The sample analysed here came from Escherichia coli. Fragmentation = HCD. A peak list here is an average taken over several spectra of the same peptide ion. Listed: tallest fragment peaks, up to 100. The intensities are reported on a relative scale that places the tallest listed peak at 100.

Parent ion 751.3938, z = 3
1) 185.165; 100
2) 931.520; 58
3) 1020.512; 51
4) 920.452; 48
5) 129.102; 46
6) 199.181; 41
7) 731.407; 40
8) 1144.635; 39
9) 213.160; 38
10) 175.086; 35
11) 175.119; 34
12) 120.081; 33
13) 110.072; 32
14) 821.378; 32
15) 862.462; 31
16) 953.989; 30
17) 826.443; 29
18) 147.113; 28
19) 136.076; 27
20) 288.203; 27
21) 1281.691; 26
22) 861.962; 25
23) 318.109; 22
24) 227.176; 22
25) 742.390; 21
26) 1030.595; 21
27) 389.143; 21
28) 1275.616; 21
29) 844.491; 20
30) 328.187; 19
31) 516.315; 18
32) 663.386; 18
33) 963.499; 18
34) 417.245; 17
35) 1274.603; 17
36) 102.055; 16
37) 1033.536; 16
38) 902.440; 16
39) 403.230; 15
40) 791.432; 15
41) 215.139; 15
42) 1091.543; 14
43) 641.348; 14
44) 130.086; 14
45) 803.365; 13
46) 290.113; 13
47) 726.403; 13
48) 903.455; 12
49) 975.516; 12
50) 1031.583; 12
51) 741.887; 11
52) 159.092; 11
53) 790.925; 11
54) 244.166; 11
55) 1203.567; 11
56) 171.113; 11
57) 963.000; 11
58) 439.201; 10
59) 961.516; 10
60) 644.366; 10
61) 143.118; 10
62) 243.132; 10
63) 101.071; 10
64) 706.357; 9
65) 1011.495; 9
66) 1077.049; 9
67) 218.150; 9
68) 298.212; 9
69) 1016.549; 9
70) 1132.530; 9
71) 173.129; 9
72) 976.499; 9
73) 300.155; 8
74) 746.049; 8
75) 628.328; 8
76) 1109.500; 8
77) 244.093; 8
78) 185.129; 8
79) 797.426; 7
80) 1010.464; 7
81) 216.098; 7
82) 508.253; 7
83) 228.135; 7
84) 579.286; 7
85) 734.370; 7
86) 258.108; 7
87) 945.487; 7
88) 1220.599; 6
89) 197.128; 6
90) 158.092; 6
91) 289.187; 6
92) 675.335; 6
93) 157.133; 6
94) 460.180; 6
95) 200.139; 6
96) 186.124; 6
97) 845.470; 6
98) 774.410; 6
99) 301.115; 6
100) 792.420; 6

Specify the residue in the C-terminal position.
R (arginine).

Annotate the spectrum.
175.119  y1
288.203  y2
417.245  y3
516.315  y4
731.407  y6
844.491  y7
931.520  y8
1030.595  y9
1144.635  y10
1281.691  y11
641.348  y11++
726.403  y13++
790.925  y14++
826.443  y15++
861.962  y16++
963.000  y17++
1020.512  y18++
1077.049  y19++
213.160  b2
328.187  b3
158.092  y1-NH3
953.989  y17-H2O++
185.165  a2
143.118  int. GL-CO
171.113  int. GL
200.139  int. QV-CO
215.139  int. EL-CO
216.098  int. SQ
228.135  int. QV
243.132  int. EL
258.108  int. AEG
290.113  int. DW(ox)-CO
300.155  int. EGL
318.109  int. DW(ox)
389.143  int. DW(ox)A
460.180  int. DW(ox)AA
101.071  imm(Q)
102.055  imm(E)
110.072  imm(H)
159.092  imm(W)
791.432  y14++ isotope
862.462  y16++ isotope
963.499  y17++ isotope
1031.583  y9 isotope

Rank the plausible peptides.
VLDW(ox)AAEGLHNVSISQVELR 0.99

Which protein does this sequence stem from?
Ribonucleoside-diphosphate reductase 1 subunit alpha (nrdA, P00452), residues 25 to 44.